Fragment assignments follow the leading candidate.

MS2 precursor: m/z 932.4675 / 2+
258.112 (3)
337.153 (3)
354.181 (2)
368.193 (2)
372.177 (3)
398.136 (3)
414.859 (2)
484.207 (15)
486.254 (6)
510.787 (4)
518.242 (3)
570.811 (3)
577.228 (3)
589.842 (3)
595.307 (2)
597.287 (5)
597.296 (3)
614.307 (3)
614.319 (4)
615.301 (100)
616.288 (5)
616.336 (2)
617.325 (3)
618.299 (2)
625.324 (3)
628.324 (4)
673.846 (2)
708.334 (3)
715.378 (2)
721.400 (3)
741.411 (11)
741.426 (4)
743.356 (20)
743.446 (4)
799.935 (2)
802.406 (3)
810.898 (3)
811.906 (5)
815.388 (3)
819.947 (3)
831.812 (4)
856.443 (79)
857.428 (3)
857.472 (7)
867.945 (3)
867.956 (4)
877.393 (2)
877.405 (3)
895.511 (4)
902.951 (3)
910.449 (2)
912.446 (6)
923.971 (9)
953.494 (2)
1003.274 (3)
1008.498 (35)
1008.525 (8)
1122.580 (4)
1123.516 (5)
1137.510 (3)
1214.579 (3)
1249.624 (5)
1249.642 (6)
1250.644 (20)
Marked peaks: y5 615.301; b7 856.443; y9 1008.498; y6 743.356; int PQEE 484.207; b6 741.411; precursor-NH3²⁺ 923.971; int KEID 486.254; b11 1249.642; y10 1123.516; y5-H2O 597.287; b5 628.324; b14²⁺ 802.406; y3-H2O 372.177; b11²⁺ 625.324; y4 518.242; b8 953.494; b12²⁺ 673.846
Sequence: IEQKEIDPPAQPQEEI, 0.99
Modified residues: none | Chemical formula: C81H130N20O30 | Share of listed intensity explained: 64% | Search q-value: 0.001 | Order not shown by the fragments: I1-E5, P9-A10, Q13-E14, E15-I16

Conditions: Origin (species): Mus musculus. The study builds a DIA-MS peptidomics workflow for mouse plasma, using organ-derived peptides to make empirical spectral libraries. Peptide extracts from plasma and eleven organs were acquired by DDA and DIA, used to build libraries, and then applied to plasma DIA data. Sample details: material: plasma; extract: endogenous peptide extract. Digestion enzyme: none used. These spectra were measured on timsTOF HT.